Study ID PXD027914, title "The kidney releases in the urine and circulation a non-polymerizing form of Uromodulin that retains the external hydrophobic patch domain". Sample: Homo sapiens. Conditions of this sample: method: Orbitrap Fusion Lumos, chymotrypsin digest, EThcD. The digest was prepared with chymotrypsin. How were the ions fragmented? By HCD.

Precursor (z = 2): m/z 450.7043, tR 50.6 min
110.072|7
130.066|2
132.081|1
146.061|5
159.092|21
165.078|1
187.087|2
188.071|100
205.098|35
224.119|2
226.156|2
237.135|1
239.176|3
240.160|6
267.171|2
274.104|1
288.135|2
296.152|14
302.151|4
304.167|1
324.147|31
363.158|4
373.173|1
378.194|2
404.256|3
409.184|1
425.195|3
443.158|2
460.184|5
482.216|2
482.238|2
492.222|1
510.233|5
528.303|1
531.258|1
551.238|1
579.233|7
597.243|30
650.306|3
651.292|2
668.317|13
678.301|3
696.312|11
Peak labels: y1 +W 205.098; y2 +V 304.167; b2 +HW 324.147; b3 +T 425.195; b4 +G 482.216; b5 +D 597.243; b6 +V 696.312; y1-H2O 187.087; b5-H2O 579.233; b6-H2O 678.301; a2 296.152; a6 668.317; int TGD 274.104; int WT 288.135; int TGDV 373.173; int WTGD 460.184; Imm-H 110.072; Imm-W 159.092
Match: HWTGDVW
Assignment confidence: 0.99
Modifications: none
Formula: C43H53N11O11
Bonds covered: 5 of 6
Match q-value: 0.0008
Protein: Lysosomal alpha-glucosidase (GAA, P10253)
Location: 612-618
Measured neutral mass: 899.394 Da
Specificity: one end was not made by the enzyme